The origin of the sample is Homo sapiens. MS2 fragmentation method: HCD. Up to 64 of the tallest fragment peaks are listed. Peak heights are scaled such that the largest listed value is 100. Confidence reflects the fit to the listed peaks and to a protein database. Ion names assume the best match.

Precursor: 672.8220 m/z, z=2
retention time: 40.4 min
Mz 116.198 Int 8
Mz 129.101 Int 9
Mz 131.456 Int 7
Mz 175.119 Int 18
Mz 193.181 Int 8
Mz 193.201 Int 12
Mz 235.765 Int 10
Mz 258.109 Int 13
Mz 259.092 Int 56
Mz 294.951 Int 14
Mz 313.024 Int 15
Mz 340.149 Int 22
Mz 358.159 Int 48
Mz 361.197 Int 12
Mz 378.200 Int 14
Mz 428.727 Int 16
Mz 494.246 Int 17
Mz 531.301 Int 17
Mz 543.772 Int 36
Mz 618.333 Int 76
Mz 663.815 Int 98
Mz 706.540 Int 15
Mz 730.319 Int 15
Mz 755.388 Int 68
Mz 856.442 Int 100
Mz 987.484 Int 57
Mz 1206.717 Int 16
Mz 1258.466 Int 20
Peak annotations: 175.119 is y1 | 361.197 is y2 | 531.301 is y4 | 618.333 is y5 | 755.388 is y6 | 378.200 is y6^2 | 856.442 is y7 | 428.727 is y7^2 | 987.484 is y8 | 494.246 is y8^2 | 543.772 is y9^2 | 259.092 is b2 | 358.159 is b3 | 340.149 is b3-H2O | 663.815 is parent-H2O^2
Best candidate: EEVMTHSGLWR
Probability: 99%
Mods: none
Molecular formula: C58H89N17O18S
Calculated mass: 1343.6292 Da
Precursor error: +0.2 ppm
Backbone bonds with an ion: 8 of 10
Neutral mass: 1343.629 Da
Order taken from the database: G8-L9